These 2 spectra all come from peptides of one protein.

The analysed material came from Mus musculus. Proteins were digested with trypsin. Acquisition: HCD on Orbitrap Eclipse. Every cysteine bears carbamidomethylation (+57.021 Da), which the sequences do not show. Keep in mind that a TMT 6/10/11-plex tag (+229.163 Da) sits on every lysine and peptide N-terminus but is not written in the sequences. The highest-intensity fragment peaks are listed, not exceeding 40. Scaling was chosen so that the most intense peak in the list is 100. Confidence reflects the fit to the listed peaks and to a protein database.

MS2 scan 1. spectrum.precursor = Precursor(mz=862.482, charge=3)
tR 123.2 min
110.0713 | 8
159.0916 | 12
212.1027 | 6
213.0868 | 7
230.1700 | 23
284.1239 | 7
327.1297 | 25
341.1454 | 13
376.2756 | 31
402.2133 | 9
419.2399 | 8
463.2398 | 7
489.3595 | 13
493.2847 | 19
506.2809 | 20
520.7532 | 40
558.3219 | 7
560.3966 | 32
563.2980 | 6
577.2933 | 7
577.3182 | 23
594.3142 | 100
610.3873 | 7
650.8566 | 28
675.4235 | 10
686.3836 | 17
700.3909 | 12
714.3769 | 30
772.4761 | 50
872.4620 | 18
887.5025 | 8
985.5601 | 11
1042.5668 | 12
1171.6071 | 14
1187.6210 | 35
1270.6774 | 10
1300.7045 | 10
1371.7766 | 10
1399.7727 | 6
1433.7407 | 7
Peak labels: 376.28 y1; 489.36 y2; 560.40 y3; 675.42 y4; 772.48 y5; 887.50 y6; 985.56 b8; 493.28 b8^2; 1187.62 b10; 594.31 b10^2; 1300.70 b11; 650.86 b11^2; 1399.77 b12; 700.39 b12^2; 610.39 b4-17; 1371.78 a12; 213.09 DP internal; 284.12 PDA internal; 159.09 W immonium; 230.17 intact tag
Likeliest peptide: GRIAVGSDSDLVIWDPDALK [near certain]
Probably co-isolated: FEAHPNDLYVEGLPENIPFR (3+), giving 419.24 y3; 506.28 b2; 577.32 b3; 714.38 b4; 872.46 y7; 1042.57 y9; 1171.61 y10; 1270.68 y11; 1433.74 y12

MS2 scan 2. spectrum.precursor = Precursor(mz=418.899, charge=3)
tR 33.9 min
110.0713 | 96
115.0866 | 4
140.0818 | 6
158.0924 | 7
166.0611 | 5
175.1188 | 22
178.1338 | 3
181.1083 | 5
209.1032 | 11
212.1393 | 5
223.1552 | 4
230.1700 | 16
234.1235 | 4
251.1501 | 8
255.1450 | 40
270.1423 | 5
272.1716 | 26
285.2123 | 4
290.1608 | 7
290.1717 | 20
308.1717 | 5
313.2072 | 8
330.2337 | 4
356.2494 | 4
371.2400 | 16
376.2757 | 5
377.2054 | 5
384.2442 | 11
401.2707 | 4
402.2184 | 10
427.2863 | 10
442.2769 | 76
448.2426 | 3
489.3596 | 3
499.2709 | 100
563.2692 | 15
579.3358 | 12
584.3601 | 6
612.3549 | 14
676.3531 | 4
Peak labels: 175.12 y1; 272.17 y2; 371.24 y3; 442.28 y4; 579.34 y5; 290.17 y5^2; 377.21 b1; 448.24 b2; 563.27 b3; 676.35 b4; 158.09 y1-17; 255.15 y2-17; 384.24 b2-64; 499.27 b3-64; 612.35 b4-64; 181.11 HA-28 internal; 209.10 HA internal; 223.16 LH-28 internal; 251.15 LH internal; 308.17 HAV internal; 110.07 H immonium; 230.17 intact tag
Likeliest peptide: M(+15.99)ADLHAVPR [near certain]

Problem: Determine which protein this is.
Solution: Dihydropyrimidinase-related protein 3 (Dpysl3, Q62188).

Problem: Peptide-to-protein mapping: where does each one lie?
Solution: GRIAVGSDSDLVIWDPDALK (399-418), MADLHAVPR (488-496).

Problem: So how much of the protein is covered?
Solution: 5% of the sequence (29 out of 570 residues).